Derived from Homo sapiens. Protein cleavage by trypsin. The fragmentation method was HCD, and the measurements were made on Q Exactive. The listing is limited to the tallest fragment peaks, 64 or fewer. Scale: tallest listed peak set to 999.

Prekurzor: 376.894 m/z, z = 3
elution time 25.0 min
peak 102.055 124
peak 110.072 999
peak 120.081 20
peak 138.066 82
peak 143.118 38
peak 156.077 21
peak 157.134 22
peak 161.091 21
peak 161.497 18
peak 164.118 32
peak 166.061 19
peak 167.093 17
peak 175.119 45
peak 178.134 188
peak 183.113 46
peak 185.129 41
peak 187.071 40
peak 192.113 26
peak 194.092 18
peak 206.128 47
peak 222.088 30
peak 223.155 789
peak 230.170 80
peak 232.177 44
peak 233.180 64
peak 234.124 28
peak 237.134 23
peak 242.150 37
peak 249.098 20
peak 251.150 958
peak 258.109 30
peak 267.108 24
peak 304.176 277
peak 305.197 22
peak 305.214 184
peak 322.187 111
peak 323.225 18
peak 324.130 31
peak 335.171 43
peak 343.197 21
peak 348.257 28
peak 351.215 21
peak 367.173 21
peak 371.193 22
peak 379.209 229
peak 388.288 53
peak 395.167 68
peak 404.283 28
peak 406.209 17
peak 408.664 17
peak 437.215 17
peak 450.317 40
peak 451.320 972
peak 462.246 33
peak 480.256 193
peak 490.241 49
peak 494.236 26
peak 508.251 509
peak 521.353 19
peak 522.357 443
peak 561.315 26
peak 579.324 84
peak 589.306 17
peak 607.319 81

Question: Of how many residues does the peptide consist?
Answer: Number of residues: 8.

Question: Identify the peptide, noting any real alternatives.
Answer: HLAGEVAK(tmtpro)
ID confidence: confident, 99%

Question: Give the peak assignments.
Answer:
mz,ion
110.072,immonium H
451.320,y1
251.150,b2
223.155,a2
508.251,b5
522.357,y2
304.176,b3-H2O
379.209,b4
480.256,a5
305.214,whole tag
102.055,immonium E
322.187,b3
579.324,a6
607.319,b6
490.241,b5-H2O
185.129,int(LA)
187.071,int(GE)
242.150,int(LAG)
258.109,int(AGE)
371.193,int(LAGE)
157.134,int(LA-CO)
351.215,a4
589.306,b6-H2O

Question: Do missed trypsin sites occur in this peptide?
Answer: Zero missed sites.

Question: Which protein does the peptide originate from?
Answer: 26S proteasome non-ATPase regulatory subunit 2 (PSMD2, Q13200), residues 161 to 168.

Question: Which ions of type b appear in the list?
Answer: b2, b3, b4, b5 and b6.

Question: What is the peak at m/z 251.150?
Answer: Assignment for m/z 251.150: b2, i.e. the first 2 residues (HL), charge 1+.